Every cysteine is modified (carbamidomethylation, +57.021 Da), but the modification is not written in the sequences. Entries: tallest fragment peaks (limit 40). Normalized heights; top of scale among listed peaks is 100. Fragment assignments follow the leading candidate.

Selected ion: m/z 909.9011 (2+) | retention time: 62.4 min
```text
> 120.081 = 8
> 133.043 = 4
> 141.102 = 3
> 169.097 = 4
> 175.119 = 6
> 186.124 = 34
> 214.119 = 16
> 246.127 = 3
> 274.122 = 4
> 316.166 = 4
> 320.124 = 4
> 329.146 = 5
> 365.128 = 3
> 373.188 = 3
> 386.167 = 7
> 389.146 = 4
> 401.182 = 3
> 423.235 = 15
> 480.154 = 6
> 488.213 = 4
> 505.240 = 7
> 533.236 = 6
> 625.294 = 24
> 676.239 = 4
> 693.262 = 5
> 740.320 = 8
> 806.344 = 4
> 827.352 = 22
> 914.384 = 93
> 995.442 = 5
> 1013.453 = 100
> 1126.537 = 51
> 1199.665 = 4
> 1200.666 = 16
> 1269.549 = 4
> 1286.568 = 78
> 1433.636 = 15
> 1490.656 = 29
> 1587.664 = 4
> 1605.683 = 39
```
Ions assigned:
immonium F	120.081
immonium C(cam)	133.043
y1	175.119
a2	186.124
b2	214.119
int(CI-CO)	246.127
int(CI)	274.122
int(DGF)	320.124
b3	329.146
int(GFC)	365.128
int(CIV)	373.188
b4	386.167
y3	423.235
int(DGFC)	480.154
a5	505.240
b5	533.236
y5	625.294
b6-NH3	676.239
b6	693.262
y6	740.320
b7	806.344
y7	827.352
y8	914.384
y9-H2O	995.442
y9	1013.453
y10	1126.537
y11-NH3	1269.549
y11	1286.568
y12	1433.636
y13	1490.656
y14-H2O	1587.664
y14	1605.683
Putative peptide: NVDGFCIVSSDSDFTR (99%)
Formula: C76H115N21O29S
Precursor mass error: -0.8 ppm
Matched intensity: 94%
Backbone bonds with an ion: 12 of 15
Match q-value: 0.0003
Precursor neutral mass: 1817.788 Da

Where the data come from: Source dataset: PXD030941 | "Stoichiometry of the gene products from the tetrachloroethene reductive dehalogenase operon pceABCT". Digestion: trypsin. Acquisition instrument: Orbitrap Exploris 480.